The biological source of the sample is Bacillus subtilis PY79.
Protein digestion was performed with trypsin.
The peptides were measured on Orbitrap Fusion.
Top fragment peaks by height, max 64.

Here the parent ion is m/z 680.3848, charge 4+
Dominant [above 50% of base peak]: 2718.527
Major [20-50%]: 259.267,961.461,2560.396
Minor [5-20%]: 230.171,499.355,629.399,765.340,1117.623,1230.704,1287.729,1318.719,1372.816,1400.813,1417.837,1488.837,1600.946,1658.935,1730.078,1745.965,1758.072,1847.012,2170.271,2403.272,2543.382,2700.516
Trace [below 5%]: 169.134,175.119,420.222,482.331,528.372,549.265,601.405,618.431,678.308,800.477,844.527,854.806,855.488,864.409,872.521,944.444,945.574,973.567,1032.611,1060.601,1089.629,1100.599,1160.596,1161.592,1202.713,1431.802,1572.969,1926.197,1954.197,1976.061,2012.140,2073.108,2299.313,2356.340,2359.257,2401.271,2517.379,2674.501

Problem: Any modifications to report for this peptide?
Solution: Yes, it has a TMT 6/10/11-plex tag on the N-terminus and a TMT 6/10/11-plex tag on K12.

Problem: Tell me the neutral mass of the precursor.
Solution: Taking the proton mass 1.00728 off the m/z and then multiplying by 4 gives 2717.510 Da.

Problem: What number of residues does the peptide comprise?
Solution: The peptide has 21 residues.

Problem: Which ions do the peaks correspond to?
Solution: 175.119 y1, 420.222 y4, 549.265 y5, 678.308 y6, 765.340 y7, 864.409 y8, 961.461 y9, 1318.719 y10, 1431.802 y11, 1488.837 y12, 1658.935 y14, 1745.965 y15, 1847.012 y16, 1976.061 y17, 2073.108 y18, 499.355 b2, 872.521 b5, 973.567 b6, 1060.601 b7, 1117.623 b8, 1230.704 b9, 1287.729 b10, 1400.813 b11, 1758.072 b12, 1954.197 b14, 2170.271 b16, 2299.313 b17, 2356.340 b18, 944.444 y9-17, 2359.257 y20-17, 482.331 b2-17, 629.399 b3-17, 855.488 b5-17, 1100.599 b8-17, 618.431 a3, 844.527 a5, 945.574 a6, 1032.611 a7, 1089.629 a8, 1202.713 a9, 1372.816 a11, 1730.078 a12, 1926.197 a14, 2718.527 prec, 528.372 int. GIK[TMT6plex], 230.171 cleaved tag

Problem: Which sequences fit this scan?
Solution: [TMT6plex]-IRFPETSGIGIK[TMT6plex]PVSEEGTSR (confidence 99%)

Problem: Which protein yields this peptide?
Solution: Isocitrate dehydrogenase [NADP] (icd, P39126), residues 179 to 199.

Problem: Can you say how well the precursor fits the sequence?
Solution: The calculated m/z is 680.3852, so the error is -0.6 ppm.